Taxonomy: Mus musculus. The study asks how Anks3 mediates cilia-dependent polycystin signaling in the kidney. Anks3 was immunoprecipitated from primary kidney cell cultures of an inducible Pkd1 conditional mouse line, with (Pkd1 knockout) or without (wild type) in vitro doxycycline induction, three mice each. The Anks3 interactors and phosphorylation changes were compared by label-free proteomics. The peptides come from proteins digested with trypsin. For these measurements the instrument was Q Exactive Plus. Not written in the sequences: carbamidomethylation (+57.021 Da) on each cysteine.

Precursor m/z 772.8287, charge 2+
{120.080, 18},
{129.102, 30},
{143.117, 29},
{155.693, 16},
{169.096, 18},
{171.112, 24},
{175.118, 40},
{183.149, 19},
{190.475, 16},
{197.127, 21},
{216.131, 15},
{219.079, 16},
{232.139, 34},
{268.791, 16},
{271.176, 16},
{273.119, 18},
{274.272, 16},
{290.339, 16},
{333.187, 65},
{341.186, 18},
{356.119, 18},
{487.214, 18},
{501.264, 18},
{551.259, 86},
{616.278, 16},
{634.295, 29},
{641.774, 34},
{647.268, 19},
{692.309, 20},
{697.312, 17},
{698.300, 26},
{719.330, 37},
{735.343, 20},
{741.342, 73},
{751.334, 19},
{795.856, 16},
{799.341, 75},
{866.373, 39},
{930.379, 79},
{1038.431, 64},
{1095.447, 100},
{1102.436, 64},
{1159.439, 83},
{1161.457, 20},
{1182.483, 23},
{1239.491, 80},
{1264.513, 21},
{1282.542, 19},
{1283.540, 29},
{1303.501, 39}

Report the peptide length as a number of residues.
16 residues.

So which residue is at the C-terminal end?
R = arginine.

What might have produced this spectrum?
AGLGSGGDMTM[+15.9949]SMTGR (confidence 0.98)

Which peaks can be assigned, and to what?
y1+ (175.118); y2+ (232.139); y3+ (333.187); y5+ (551.259); y6-CH4SO+ (634.295); y6+ (698.300); y7-CH4SO+ (735.343); y7+ (799.341); y8+ (930.379); y10-CH4SO+ (1038.431); y11-CH4SO+ (1095.447); y10+ (1102.436); y11+ (1159.439); y12-CH4SO+ (1182.483); y13+ (1303.501)

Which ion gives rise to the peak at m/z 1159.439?
m/z 1159.439 is identified as y11+, representing the last 11 residues (GGDMTMSMTGR), charge 1+.

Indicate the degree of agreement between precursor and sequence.
With a calculated m/z of 772.8287, the error comes to 0.0 ppm.

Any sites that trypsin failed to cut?
Missed cleavages: none.